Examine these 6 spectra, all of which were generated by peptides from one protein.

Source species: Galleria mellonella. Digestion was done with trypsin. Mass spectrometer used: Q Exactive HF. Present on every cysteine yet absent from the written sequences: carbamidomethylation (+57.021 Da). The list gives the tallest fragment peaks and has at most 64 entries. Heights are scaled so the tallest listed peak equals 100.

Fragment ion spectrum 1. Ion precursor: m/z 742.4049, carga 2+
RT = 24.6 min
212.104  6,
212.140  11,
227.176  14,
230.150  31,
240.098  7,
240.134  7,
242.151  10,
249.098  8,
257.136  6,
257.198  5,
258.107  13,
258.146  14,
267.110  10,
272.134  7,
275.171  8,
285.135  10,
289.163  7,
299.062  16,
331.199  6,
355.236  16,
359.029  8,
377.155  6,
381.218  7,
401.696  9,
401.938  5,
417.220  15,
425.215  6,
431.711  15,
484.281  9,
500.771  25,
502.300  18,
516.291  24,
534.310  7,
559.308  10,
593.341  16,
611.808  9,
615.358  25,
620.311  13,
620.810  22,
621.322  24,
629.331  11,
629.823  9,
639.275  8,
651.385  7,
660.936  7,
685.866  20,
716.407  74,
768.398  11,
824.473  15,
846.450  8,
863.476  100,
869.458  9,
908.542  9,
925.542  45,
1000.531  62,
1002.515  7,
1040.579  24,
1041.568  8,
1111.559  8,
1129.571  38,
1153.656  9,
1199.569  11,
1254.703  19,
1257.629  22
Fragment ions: 289.163 [y2], 417.220 [y3], 516.291 [y4], 615.358 [y5], 716.407 [y6], 863.476 [y7], 1000.531 [y8], 500.771 [y8++], 1129.571 [y9], 1257.629 [y10], 629.331 [y10++], 685.866 [y11++], 227.176 [b2], 355.236 [b3], 484.281 [b4], 768.398 [b6], 869.458 [b7], 272.134 [y2-NH3], 846.450 [y7-NH3], 1111.559 [y9-H2O], 620.311 [y10-H2O++], 620.810 [y10-NH3++], 240.098 [int(QE-H2O)], 242.151 [int(LQ)], 249.098 [int(EH-H2O)], 258.107 [int(QE)], 267.110 [int(EH)], 285.135 [int(HF)]
Proposed sequence: LLQEHFTVVQNR - very high

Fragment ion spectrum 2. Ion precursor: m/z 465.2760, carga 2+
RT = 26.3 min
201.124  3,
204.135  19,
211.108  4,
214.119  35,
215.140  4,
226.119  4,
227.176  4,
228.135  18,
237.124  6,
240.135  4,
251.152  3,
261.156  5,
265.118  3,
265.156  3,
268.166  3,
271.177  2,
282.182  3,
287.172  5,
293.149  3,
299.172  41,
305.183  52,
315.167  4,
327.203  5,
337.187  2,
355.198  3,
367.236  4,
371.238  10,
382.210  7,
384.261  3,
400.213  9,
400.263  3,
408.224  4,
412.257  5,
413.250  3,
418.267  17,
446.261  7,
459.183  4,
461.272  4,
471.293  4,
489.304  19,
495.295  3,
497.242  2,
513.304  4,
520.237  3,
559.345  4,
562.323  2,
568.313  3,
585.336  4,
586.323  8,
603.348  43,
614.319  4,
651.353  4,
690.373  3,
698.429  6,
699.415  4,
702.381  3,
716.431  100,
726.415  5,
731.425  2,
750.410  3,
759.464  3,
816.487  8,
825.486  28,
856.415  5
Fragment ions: 204.135 [y2], 305.183 [y3], 418.267 [y4], 489.304 [y5], 603.348 [y6], 716.431 [y7], 214.119 [b2], 327.203 [b3], 726.415 [b7], 287.172 [y3-H2O], 201.124 [y4-NH3++], 471.293 [y5-H2O], 585.336 [y6-H2O], 586.323 [y6-NH3], 215.140 [int(LT)], 228.135 [int(IN)], 299.172 [int(INA)], 412.257 [int(INAL)]
Proposed sequence: NVINALTGK - very high

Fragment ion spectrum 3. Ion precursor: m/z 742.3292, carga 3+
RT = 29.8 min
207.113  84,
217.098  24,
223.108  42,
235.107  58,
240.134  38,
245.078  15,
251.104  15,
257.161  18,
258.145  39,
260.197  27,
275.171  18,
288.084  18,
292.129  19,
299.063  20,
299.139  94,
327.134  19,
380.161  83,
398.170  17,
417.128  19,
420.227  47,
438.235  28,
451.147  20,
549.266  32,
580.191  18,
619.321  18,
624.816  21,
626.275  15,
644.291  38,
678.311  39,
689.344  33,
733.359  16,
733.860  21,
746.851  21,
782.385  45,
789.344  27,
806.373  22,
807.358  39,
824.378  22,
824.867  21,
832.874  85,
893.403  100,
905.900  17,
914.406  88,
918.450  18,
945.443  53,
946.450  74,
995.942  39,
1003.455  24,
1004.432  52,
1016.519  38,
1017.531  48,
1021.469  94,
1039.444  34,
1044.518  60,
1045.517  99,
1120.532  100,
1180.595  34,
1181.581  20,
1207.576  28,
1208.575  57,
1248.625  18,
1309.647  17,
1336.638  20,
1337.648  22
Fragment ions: 260.197 [y2], 420.227 [y3], 549.266 [y4], 678.311 [y5], 806.373 [y6], 893.403 [y7], 1021.469 [y8], 1120.532 [y9], 1248.625 [y10], 624.816 [y10++], 689.344 [y11++], 746.851 [y12++], 832.874 [y14++], 914.406 [y15++], 995.942 [y16++], 1039.444 [y17++], 235.107 [b2], 398.170 [b3], 789.344 [y6-NH3], 1003.455 [y8-H2O], 1004.432 [y8-NH3], 905.900 [y15-NH3++], 217.098 [b2-H2O], 380.161 [b3-H2O], 207.113 [a2], 223.108 [int(SY-CO)], 240.134 [int(EK-H2O)], 245.078 [int(DE)], 251.104 [int(SY)], 258.145 [int(EK)], 288.084 [int(GDD)], 299.139 [int(YY-CO)], 327.134 [int(YY)], 417.128 [int(GDDE)], 451.147 [int(YGDD)]
Proposed sequence: FSYYGDDEKVQSQEECLK - very high
Likely co-fragmented peptide: RGEIYYYVYQK, 2+, precursor 741.38. Ions: 275.171 [y2], 438.235 [y3], 619.321 [b5], 782.385 [b6], 945.443 [b7], 1044.518 [b8], 1207.576 [b9]

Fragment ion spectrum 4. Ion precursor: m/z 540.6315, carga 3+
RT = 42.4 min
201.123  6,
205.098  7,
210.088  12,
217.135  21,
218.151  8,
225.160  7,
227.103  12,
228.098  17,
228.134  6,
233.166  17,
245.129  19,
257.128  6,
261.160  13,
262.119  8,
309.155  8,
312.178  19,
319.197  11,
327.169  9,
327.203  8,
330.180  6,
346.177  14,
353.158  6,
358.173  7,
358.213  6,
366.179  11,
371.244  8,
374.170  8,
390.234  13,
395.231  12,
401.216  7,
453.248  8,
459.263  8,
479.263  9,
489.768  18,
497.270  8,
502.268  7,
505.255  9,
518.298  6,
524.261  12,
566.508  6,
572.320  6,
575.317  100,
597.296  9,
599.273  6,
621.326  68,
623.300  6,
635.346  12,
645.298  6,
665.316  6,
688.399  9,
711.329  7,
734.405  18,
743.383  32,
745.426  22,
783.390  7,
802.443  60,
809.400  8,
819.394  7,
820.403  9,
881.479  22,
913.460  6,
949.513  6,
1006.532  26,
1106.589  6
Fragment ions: 218.151 [y2], 319.197 [y3], 390.234 [y4], 518.298 [y5], 575.317 [y6], 688.399 [y7], 745.426 [y8], 802.443 [y9], 949.513 [y10], 1006.532 [y11], 201.123 [y2-NH3], 228.098 [b3-H2O], 327.169 [b4-H2O], 497.270 [b6-H2O], 228.134 [int(GGI)], 257.128 [int(GQA)], 262.119 [int(GFG)], 327.203 [int(GIVG)], 358.173 [int(GQAT)]
Proposed sequence: GSTVGIVGFGGIGQATAK - very high
Likely co-fragmented peptide: TPFLPEFTK, 2+, precursor 540.30. Ions: 346.177 [b3], 395.231 [y3], 459.263 [b4], 621.326 [y5], 734.405 [y6], 881.479 [y7]

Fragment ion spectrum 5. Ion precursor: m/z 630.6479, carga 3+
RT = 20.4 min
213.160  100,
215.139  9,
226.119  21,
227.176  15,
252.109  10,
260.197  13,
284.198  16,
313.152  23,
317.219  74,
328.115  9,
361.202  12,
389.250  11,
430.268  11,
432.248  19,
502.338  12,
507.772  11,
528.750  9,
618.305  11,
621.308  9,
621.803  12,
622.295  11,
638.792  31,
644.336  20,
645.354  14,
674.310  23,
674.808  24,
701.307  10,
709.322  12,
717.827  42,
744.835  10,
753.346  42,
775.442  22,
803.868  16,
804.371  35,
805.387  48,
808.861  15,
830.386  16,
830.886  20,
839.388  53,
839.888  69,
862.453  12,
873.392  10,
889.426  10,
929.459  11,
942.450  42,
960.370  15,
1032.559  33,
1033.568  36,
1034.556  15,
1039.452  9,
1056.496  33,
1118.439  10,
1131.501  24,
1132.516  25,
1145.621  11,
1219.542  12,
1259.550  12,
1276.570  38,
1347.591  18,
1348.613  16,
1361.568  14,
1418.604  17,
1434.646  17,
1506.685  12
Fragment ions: 260.197 [y2], 317.219 [y3], 432.248 [y4], 645.354 [y6], 805.387 [y7], 942.450 [y8], 1056.496 [y9], 528.750 [y9++], 1219.542 [y10], 1276.570 [y11], 638.792 [y11++], 674.310 [y12++], 1434.646 [y13], 717.827 [y13++], 753.346 [y14++], 803.868 [y15++], 839.388 [y16++], 213.160 [b2], 284.198 [b3], 1259.550 [y11-NH3], 709.322 [y13-NH3++], 744.835 [y14-NH3++], 830.386 [y16-H2O++], 252.109 [int(NH)], 674.808 [y12++ iso1], 830.886 [y16-H2O++ iso1], 839.888 [y16++ iso1]
Proposed sequence: IVATASAGYNHCNVDGLK - very high

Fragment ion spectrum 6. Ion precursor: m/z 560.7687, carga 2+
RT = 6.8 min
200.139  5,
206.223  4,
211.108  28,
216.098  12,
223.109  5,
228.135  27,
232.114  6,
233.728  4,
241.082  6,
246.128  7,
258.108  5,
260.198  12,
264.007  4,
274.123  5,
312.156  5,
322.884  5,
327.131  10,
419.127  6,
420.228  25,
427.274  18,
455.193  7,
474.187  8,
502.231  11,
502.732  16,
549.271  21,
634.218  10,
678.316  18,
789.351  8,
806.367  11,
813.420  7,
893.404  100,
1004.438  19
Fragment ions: 260.198 [y2], 420.228 [y3], 549.271 [y4], 678.316 [y5], 806.367 [y6], 893.404 [y7], 228.135 [b2], 789.351 [y6-NH3], 1004.438 [y8-NH3], 502.231 [y8-H2O++], 211.108 [b2-NH3], 200.139 [a2], 216.098 [int(QS)], 246.128 [int(CL-CO)], 258.108 [int(QE)], 274.123 [int(CL)], 419.127 [int(EEC)], 474.187 [int(SQEE)]
Proposed sequence: VQSQEECLK - very high

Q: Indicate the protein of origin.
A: Glyoxylate reductase/hydroxypyruvate reductase-like (LOC113515952, A0A6J1WUH6).

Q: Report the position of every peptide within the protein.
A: LLQEHFTVVQNR (46-57), FSYYGDDEKVQSQEECLK (58-75), VQSQEECLK (67-75), IVATASAGYNHCNVDGLK (105-122), GSTVGIVGFGGIGQATAK (180-197), NVINALTGK (338-346).

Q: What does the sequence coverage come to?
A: Coverage: 75 of 354 residues, 21%.